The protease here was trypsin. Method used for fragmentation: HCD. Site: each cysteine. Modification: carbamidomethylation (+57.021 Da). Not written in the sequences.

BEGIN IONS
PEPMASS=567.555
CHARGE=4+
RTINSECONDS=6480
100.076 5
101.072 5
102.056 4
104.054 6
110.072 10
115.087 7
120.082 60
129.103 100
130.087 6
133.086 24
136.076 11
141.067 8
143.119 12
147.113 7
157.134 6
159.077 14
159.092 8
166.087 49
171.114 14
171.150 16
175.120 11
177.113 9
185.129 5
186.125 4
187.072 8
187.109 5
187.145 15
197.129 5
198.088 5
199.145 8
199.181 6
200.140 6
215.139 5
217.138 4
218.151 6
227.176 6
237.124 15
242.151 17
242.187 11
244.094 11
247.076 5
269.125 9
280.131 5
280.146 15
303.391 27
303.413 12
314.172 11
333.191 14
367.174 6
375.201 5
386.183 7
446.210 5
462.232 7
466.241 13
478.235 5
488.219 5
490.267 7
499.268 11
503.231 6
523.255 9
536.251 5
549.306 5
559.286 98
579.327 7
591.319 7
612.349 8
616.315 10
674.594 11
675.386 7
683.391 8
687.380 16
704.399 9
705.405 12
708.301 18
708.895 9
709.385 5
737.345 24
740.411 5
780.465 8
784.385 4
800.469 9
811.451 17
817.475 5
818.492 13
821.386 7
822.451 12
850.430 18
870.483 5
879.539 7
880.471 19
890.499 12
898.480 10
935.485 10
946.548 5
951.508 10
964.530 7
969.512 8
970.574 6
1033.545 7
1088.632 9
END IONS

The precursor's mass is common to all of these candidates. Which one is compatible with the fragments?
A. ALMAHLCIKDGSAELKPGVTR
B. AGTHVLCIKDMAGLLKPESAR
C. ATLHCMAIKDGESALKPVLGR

Selected: B, AGTHVLCIKDMAGLLKPESAR.

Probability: 0.90
Explained peaks:
a2: 101.07
Imm-E: 102.06
Imm-M: 104.05
Imm-H: 110.07
y1: 175.12
y5(2+): 280.15
y3: 333.19
b4: 367.17
y4: 462.23
b5: 466.24
y5: 559.29
b6: 579.33
y6: 687.38
y7: 800.47
y9: 970.57
Probable co-eluting peptide: ADGALLLMEAK (2+), giving y1 147.11, b2 187.07, y2 218.15, b3 244.09, y4 478.24, y5 591.32, y6 704.40